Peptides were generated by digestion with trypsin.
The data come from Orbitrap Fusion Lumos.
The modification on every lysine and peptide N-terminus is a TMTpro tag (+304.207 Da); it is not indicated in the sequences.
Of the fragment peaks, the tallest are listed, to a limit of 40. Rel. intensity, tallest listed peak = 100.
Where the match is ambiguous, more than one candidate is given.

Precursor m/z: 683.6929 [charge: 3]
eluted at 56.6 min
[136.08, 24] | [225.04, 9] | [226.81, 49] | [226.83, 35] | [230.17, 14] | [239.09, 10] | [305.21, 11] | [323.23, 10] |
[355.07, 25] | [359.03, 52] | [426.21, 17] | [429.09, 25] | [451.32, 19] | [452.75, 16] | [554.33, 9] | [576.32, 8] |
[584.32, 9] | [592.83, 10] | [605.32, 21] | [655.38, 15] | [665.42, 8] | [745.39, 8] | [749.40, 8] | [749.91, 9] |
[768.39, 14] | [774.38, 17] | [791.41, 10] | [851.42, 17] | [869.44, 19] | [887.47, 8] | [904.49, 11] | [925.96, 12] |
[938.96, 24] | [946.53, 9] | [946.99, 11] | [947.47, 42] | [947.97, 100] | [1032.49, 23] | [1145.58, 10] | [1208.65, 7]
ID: NGEYTYIINTTSGRR - 0.99
Modifications: only the fixed ones | Formula: C82[13C]7H142N24[15N]2O29 | Theoretical neutral mass: 2048.0612 Da | Intensity explained: 28% | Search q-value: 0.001 | Order not shown by the fragments: N1-E3, N9-T10, T11-R15
Interpreted peaks: imm(Y) at 136.08, tag ion at 305.21, y8++ at 452.75, y5 at 576.32, b3 at 605.32, b4 at 768.39, y7-NH3 at 774.38, y7 at 791.41, b5-H2O at 851.42, b5 at 869.44, y8-NH3 at 887.47, y8 at 904.49, b6 at 1032.49, b7 at 1145.58